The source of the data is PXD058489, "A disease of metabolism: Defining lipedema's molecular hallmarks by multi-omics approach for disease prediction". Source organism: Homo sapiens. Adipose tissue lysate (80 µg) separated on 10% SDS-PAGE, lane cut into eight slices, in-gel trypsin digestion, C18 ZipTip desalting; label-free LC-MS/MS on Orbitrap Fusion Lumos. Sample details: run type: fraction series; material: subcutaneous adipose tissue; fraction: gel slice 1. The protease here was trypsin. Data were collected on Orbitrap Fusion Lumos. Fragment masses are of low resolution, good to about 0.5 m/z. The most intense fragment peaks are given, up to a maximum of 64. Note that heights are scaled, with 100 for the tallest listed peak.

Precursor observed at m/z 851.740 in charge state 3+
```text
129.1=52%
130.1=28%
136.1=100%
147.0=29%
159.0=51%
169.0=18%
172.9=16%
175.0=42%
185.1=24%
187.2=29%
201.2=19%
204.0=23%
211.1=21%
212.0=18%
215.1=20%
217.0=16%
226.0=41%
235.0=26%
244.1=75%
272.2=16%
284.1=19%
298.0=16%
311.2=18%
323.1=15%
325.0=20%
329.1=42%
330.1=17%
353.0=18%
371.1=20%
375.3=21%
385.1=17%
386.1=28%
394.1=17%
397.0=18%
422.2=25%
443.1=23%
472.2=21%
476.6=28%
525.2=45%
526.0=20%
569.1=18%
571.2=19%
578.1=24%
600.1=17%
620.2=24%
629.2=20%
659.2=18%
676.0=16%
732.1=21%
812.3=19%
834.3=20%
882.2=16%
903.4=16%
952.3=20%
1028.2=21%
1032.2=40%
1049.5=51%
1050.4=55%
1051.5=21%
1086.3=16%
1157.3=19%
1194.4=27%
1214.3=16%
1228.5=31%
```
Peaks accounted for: 147.0 is y1; 204.0 is y2; 952.3 is y8; 1049.5 is y9; 525.2 is y9^2; 159.0 is b2; 578.1 is b6; 812.3 is b8; 1157.3 is b11; 1228.5 is b12; 129.1 is y1-H2O; 136.1 is imm Y
Proposed peptide: ASNPHASFSEEAYIPPQVFYNGK (confidence 90%)
PTMs: none; Molecular formula: C117H165N29O36; Share of listed intensity explained: 28%; Bond coverage: 9 of 22; Protein: E3 ubiquitin-protein ligase RNF123 (RNF123, Q5XPI4); Location: 574-596; Protein's organism: Homo sapiens; Neutral mass: 2552.198 Da